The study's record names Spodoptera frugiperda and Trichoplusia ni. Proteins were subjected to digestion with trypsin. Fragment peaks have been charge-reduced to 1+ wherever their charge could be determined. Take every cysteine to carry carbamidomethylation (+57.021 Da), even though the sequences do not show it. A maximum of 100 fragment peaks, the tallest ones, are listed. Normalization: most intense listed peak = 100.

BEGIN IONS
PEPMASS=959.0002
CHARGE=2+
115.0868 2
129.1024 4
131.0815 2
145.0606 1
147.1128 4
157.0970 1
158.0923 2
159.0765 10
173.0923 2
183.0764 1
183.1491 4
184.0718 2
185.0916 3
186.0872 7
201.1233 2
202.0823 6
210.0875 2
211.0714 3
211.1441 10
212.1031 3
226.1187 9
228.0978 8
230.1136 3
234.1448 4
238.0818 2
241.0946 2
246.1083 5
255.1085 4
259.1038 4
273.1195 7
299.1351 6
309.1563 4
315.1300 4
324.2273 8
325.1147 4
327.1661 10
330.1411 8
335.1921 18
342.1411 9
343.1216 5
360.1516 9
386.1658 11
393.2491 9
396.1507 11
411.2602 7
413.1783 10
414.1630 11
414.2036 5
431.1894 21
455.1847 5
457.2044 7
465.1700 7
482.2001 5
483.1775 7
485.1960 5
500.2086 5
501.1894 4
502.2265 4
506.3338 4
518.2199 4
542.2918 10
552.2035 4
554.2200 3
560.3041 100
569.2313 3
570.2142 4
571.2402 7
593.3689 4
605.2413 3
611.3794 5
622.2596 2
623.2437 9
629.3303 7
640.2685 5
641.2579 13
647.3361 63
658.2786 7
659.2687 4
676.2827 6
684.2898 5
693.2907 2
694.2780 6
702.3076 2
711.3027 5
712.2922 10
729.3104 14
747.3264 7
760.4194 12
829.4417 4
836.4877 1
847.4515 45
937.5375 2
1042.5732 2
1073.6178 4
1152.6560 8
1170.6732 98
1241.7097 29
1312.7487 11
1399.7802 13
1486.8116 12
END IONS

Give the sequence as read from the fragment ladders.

Charge 2+ and m/z 959.0002 put the neutral mass of the precursor at 1915.986 Da.

y fragments, read from the C-terminus, starting with one water and one proton (19.018):
y1 147.1128: +128.0950 = K
y2 234.1448: +87.0320 = S
y3 335.1921: +101.0473 = T
y5 560.3041: +225.1120 = maybe P + Q; order not shown
y6 647.3361: +87.0320 = S
y7 760.4194: +113.0833 = L/I
y8 847.4515: +87.0321 = S
y10 1073.6178: +226.1663 = tentatively L/I + L/I
y11 1170.6732: +97.0554 = P
y12 1241.7097: +71.0365 = A
y13 1312.7487: +71.0390 = A
y14 1399.7802: +87.0315 = S
y15 1486.8116: +87.0314 = S
Gap from the last y ion to MH+: 430.18 = a stretch of undetermined residues

For the b series, read from the N-terminus and start from a proton (1.007):
b2 159.0765: +158.0692 = maybe A + S, or G + T; order not shown
b3 246.1083: +87.0318 = S
b4 360.1516: +114.0433 = N
b5 431.1894: +71.0378 = A
b6 518.2199: +87.0305 = S
b ion 747.3264: +229.1065 = maybe Q + T; order not shown

What the steps support is [158.0692 Da]SNASSAAP[226.1663 Da]SLS[225.1120 Da]TSK; they leave the rest open. Any L could be I.

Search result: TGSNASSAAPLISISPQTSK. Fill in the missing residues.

158.0692 = TG (calculated 158.069)
226.1663 = LI (calculated 226.168)
225.1120 = PQ (calculated 225.111)
Total: 1915.985 Da calculated, 1915.986 Da from the precursor.

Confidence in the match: confident, 99%
Fragment assignments: y1 (147.11); y2 (234.14); y3 (335.19); y5 (560.30); y6 (647.34); y7 (760.42); y8 (847.45); y10 (1073.62); y11 (1170.67); y12 (1241.71); y13 (1312.75); y14 (1399.78); y15 (1486.81); b2 (159.08); b3 (246.11); b4 (360.15); b5 (431.19); b6 (518.22); b9 (747.33); y1-H2O (129.10); y5-H2O (542.29); y6-H2O (629.33); y8-H2O (829.44); y11-H2O (1152.66); b3-H2O (228.10); b4-H2O (342.14); b4-NH3 (343.12); b5-H2O (413.18); b5-NH3 (414.16); b6-H2O (500.21); b6-NH3 (501.19); b8-H2O (658.28); b8-NH3 (659.27); b9-H2O (729.31); a2 (131.08); int GS (145.06); int SP-CO (157.10); int NA-CO (158.09); int PL-CO (183.15); int SN-H2O (184.07); int SP (185.09); int NA (186.09); int IS (201.12); int SN (202.08); int PL (211.14); int QT-H2O (212.10); int PQ (226.12); int QT (230.11); int GSN-H2O (241.09); int SNA-H2O (255.11); int GSN (259.10); int SNA (273.12); int PQT-H2O (309.16); int PLI (324.23); int PQT (327.17); int GSNA (330.14); int PLIS (411.26); int PLISIS (611.38)